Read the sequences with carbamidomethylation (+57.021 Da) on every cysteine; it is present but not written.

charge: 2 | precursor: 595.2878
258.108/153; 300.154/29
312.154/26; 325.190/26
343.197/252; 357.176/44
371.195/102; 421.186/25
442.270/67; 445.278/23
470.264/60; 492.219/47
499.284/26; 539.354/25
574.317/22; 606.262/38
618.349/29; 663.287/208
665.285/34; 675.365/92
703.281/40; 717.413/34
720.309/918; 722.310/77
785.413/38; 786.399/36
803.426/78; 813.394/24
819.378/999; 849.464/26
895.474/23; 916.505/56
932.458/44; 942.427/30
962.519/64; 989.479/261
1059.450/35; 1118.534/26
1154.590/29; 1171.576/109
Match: AEGIVGGNAMDR [0.99]
Mods: none
Formula: C47H80N16O18S
Explained intensity: 75%
Bonds covered: 9 of 11
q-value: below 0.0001
Source protein: SusC-like TonB-dependent receptor (Fjoh_2043, A5FI95)
Protein positions: 363-374
Measured neutral mass: 1188.561 Da
Order not shown by the fragments: M10-R12
Peak annotations: 258.11: b3; 300.15: int EGI; 343.20: a4; 371.20: b4; 421.19: y3; 470.26: b5; 492.22: y4; 606.26: y5; 663.29: y6; 703.28: y7-17; 720.31: y7; 819.38: y8; 932.46: y9; 989.48: y10; 1118.53: y11

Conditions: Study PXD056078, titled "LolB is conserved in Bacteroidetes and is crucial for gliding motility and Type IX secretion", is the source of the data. Material from Flavobacterium johnsoniae was analysed. The protease here was trypsin. Spectra from timsTOF Pro.